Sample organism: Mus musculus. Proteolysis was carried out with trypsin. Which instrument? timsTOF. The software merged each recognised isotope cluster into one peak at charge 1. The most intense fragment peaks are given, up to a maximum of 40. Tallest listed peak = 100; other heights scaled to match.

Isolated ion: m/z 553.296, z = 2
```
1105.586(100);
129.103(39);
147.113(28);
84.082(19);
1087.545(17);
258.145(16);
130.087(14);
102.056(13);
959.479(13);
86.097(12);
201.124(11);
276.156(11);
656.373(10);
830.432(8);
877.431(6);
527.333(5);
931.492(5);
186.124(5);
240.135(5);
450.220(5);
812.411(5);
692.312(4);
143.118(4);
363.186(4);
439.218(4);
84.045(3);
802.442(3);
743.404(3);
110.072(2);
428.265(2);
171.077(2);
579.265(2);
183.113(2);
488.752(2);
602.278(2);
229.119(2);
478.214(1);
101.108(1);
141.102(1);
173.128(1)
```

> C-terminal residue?
It is lysine (K).

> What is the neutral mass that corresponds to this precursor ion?
The expression (m/z − 1.00728) × 2 evaluates to 1104.577 Da.

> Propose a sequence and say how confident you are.
1) RATVVESSEK [99%]

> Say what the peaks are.
m/z 84.045: immonium E-H2O
m/z 84.082: immonium K-NH3
m/z 101.108: immonium K
m/z 102.056: immonium E
m/z 129.103: y1-H2O
m/z 130.087: y1-NH3
m/z 147.113: y1
m/z 258.145: y2-H2O
m/z 276.156: y2
m/z 363.186: y3
m/z 428.265: b4
m/z 450.220: y4
m/z 527.333: b5
m/z 579.265: y5
m/z 656.373: b6
m/z 743.404: b7
m/z 802.442: a8
m/z 830.432: b8
m/z 931.492: a9
m/z 959.479: b9
m/z 1105.586: precursor

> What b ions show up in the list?
b4, b5, b6, b7, b8 and b9.

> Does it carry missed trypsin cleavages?
Cleavage did not occur after R1; the total is 1.

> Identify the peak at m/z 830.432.
m/z 830.432, ion b8, the first 8 residues (RATVVESS), charge 1+.